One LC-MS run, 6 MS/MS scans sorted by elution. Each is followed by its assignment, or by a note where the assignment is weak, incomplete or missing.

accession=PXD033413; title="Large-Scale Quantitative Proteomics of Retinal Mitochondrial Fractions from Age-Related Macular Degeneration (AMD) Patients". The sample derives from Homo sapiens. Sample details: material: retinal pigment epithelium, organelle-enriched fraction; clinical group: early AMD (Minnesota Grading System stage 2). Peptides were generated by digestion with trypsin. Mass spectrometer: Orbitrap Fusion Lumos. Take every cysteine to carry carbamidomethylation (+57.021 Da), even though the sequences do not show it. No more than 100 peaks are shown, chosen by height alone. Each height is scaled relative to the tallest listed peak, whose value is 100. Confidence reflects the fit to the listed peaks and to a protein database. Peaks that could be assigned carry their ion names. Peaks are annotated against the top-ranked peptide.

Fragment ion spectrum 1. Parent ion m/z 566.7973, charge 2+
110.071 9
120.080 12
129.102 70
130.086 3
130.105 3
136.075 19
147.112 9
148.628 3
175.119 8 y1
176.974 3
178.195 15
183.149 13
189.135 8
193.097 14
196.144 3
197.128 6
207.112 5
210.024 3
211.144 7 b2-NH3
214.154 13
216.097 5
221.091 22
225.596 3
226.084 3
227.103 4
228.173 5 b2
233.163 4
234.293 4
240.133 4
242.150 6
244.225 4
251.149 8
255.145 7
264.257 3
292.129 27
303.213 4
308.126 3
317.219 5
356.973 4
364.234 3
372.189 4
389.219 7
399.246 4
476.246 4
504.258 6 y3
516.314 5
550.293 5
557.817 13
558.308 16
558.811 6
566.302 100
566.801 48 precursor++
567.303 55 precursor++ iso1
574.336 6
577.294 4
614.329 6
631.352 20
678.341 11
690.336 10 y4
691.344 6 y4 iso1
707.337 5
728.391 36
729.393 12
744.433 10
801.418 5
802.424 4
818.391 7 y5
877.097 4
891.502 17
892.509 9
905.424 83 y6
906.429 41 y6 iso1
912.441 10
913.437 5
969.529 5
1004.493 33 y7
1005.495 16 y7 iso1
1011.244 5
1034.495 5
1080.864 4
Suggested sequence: KVSQWWE(me)R
ID confidence: leaning, 65%
Runners-up: KVSQWWER(me) - doubtful, 20%
Protein match: Very-long-chain (3R)-3-hydroxyacyl-CoA dehydratase 3 (HACD3, Q9P035) | Taxon: Homo sapiens | Observed mass: 1131.580 Da

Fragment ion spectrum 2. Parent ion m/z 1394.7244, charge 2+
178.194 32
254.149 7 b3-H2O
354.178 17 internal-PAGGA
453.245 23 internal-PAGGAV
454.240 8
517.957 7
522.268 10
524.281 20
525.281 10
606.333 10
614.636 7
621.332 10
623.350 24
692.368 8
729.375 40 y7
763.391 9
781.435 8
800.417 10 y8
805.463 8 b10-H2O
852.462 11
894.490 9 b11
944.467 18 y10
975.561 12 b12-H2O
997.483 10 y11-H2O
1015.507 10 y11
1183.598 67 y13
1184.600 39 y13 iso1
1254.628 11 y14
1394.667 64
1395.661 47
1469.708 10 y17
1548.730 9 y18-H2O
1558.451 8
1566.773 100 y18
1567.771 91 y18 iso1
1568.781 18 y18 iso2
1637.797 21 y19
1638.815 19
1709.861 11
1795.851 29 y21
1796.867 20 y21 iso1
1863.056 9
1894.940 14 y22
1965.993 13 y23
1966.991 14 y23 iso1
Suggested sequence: LASVPAGGAVAVSAAPGSAAPAAGSAPAAAE(me)EK
ID confidence: doubtful, 20%
Runners-up: LASVPAGGAVAVSAAPGSAAPAAGSAPAAAEE(me)K - doubtful, 20%; none of these - tentative, 60%
Observed mass: 2787.434 Da

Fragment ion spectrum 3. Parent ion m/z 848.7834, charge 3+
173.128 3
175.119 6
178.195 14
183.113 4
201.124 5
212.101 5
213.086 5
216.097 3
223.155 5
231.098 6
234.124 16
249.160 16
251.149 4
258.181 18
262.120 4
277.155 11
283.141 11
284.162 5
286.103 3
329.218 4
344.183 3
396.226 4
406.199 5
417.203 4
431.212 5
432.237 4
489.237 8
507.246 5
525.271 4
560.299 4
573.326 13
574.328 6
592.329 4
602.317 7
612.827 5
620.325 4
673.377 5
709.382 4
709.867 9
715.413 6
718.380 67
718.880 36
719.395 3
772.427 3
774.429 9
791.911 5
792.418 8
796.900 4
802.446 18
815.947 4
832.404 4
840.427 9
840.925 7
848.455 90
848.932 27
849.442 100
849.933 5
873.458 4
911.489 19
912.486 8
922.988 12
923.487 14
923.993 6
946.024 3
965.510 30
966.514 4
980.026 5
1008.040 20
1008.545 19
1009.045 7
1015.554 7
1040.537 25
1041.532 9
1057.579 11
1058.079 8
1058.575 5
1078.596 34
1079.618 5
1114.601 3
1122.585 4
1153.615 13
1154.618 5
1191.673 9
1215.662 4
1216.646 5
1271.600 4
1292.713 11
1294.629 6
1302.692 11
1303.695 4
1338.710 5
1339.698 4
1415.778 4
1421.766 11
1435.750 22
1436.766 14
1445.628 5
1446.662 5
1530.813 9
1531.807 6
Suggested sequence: unidentified
Observed mass: 2543.328 Da

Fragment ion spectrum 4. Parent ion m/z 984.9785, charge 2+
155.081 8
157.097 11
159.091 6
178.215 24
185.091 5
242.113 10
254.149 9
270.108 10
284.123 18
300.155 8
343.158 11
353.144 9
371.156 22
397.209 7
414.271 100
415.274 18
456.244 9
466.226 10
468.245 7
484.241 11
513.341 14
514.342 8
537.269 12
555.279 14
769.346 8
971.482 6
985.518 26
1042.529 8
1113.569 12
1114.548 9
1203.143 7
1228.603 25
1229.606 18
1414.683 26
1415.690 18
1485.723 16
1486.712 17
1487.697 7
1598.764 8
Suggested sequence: none found
Observed mass: 1967.942 Da

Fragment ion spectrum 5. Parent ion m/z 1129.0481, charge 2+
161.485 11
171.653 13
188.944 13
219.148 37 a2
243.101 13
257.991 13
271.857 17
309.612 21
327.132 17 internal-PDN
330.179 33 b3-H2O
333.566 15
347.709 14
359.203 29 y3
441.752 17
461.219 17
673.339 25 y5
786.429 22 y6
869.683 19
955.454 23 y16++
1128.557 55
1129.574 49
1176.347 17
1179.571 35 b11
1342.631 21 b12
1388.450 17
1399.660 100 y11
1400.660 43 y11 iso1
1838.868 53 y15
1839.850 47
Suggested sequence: FVTAPDNLGYTYEIQWPSR
ID confidence: fairly confident, 90%
Elemental formula: C105H149N25O31 | Bonds covered: 8 of 18 | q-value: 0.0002 | Protein match: 5,6-dihydroxyindole-2-carboxylic acid oxidase (TYRP1, P17643) | Taxon: Homo sapiens | Observed mass: 2256.082 Da | Cleavage: one end was not made by the enzyme

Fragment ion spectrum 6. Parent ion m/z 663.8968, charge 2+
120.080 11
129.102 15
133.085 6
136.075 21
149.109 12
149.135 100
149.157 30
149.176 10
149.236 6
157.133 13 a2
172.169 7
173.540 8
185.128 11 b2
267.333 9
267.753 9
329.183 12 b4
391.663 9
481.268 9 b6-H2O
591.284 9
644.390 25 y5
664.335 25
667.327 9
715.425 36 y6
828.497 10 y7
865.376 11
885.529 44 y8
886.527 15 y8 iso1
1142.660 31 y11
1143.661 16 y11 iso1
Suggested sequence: IASGLGLAWIVGR(me)
ID confidence: fairly confident, 85%
Runners-up: none of these - doubtful, 15%
Elemental formula: C62H103N17O15 | Bonds covered: 6 of 12 | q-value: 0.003 | Protein match: Glutathione S-transferase 3, mitochondrial (MGST3, O14880) | Taxon: Homo sapiens | Observed mass: 1325.779 Da